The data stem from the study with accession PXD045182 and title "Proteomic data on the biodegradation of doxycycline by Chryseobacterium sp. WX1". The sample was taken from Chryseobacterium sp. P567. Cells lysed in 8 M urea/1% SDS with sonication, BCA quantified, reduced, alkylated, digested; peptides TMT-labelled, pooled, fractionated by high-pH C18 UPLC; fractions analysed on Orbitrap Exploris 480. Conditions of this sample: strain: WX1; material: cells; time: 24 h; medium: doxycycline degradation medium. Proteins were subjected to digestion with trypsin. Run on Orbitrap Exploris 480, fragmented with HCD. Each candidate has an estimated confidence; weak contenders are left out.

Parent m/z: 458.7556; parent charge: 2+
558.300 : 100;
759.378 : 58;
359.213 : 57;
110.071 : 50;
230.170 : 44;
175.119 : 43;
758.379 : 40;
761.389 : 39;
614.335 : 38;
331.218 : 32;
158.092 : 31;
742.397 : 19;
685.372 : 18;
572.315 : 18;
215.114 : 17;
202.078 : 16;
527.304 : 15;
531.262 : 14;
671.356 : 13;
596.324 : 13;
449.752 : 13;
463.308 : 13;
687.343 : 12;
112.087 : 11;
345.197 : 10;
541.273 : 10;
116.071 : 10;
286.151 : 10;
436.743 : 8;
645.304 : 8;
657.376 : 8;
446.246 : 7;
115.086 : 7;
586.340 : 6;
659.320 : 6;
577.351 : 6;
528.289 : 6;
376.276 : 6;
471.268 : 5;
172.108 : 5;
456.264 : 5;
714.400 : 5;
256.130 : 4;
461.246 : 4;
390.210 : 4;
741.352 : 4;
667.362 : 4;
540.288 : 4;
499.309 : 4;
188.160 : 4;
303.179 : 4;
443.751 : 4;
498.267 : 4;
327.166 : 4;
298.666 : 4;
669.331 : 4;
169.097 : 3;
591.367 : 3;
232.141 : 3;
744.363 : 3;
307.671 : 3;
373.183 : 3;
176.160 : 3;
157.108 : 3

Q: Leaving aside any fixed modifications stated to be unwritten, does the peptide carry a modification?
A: Yes. Mods: a TMT 6/10/11-plex tag on the N-terminus.

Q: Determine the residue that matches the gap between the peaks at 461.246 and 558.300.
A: The two peaks differ by 97.054; this matches proline (P), residue mass 97.053.

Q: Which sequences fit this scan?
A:
* (+229.16)-EPASAGR, 0.99

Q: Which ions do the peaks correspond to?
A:
mz,ion
112.087,imm(R-NH3)
157.108,y(1)-H2O
158.092,y(1)-NH3
169.097,internal-PA
175.119,y(1)
215.114,y(2)-NH3
230.170,intact tag
232.141,y(2)
256.130,internal-PAS
286.151,y(3)-NH3
303.179,y(3)
327.166,internal-PASA
331.218,a(1)
359.213,b(1)
373.183,y(4)-NH3
390.210,y(4)
449.752,parent-H2O^2
456.264,b(2)
461.246,y(5)
499.309,a(3)
527.304,b(3)
540.288,y(6)-H2O
541.273,y(6)-NH3
558.300,y(6)
586.340,a(4)
596.324,b(4)-H2O
614.335,b(4)
657.376,a(5)
667.362,b(5)-H2O
685.372,b(5)
714.400,a(6)
742.397,b(6)

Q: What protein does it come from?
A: Transketolase (EG352_08410, A0AAD0YS00, Chryseobacterium indologenes), residues 106 to 112 (other genes whose proteins hold it: 5).

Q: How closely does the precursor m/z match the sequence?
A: The m/z should be 458.7561 in theory, so the error is -1.1 ppm.

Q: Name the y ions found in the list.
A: y1, y2, y3, y4, y5 and y6.